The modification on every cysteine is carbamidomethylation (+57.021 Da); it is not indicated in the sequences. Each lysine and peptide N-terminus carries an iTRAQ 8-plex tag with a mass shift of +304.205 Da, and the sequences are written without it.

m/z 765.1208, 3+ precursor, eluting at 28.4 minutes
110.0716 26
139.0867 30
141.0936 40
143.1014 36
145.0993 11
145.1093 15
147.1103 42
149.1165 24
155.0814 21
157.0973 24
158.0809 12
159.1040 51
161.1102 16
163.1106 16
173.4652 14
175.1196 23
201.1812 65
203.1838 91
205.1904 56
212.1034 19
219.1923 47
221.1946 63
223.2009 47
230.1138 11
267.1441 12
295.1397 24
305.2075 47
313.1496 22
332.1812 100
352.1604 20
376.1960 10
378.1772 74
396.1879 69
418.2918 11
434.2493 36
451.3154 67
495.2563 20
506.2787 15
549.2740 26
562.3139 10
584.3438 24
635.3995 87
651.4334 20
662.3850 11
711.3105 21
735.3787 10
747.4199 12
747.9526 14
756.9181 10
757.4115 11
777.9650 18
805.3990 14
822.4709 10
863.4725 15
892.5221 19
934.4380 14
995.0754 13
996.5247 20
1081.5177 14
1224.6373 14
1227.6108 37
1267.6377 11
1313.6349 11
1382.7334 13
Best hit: EDSVKPGAHLTVK, probable, 90%
Modified residues: only the fixed ones
Elemental formula: C81[13C]21H173N26[15N]3O29
Calculated monoisotopic mass: 2292.3570 Da
Neutral mass: 2292.341 Da
Residues whose order the peaks leave open: S3-V4, P6-L10, T11-V12
Interpreted peaks:
m/z 451.32: y1
m/z 651.43: y3
m/z 434.25: b1
m/z 549.27: b2
m/z 735.38: b4
m/z 584.34: b5++
m/z 756.92: b9-NH3++
m/z 863.47: b11-H2O++
m/z 110.07: H immonium

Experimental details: The sample was prepared from Sus scrofa domesticus. Conditions of this sample: run type: fraction series; strain: Duroc x Landrace x Large White crossbred; material: longissimus dorsi skeletal muscle; multiplexed diets: control (1.31% lysine), lysine deficiency (0.83% lysine), lysine rescue, pooled reference; fraction: 12. Digested with trypsin. Recorded with HCD fragmentation (instrument: Orbitrap Fusion).